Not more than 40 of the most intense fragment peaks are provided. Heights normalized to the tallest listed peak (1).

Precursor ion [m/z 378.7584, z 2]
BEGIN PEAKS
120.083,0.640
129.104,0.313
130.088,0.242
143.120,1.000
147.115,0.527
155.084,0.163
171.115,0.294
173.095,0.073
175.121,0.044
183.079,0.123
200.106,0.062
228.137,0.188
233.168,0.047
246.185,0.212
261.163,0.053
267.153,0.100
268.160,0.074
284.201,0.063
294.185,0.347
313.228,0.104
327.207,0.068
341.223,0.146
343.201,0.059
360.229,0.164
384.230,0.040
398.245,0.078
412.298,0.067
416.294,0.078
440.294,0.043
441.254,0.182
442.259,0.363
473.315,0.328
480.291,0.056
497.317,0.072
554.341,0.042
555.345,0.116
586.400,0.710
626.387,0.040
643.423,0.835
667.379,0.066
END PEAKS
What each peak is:
  143.120 a2+
  586.400 y6+
  147.115 y1+
  129.104 y1-H2O+
  171.115 b2+
  130.088 y1-NH3+
  246.185 y2+
  228.137 b3+
  341.223 b4+
  313.228 a4+
  398.245 b5+
  416.294 y4+
  284.201 int. IGL
Possible sequences:
1. GIGLGIVK (99%)
Modified residues: none
Chemical formula: C35H65N9O9
Calculated mass: 755.4905 Da
Explained intensity: 48%
Bond coverage: 6 of 7
Precursor neutral mass: 755.502 Da

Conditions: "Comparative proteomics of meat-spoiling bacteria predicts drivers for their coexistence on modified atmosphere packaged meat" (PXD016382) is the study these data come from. The sample: material: bacterial cells; medium: meat simulation medium; time: exponential growth phase. Enzymatic digestion was performed using trypsin. Peptides were fragmented with HCD and the spectra were recorded on Q Exactive HF-X.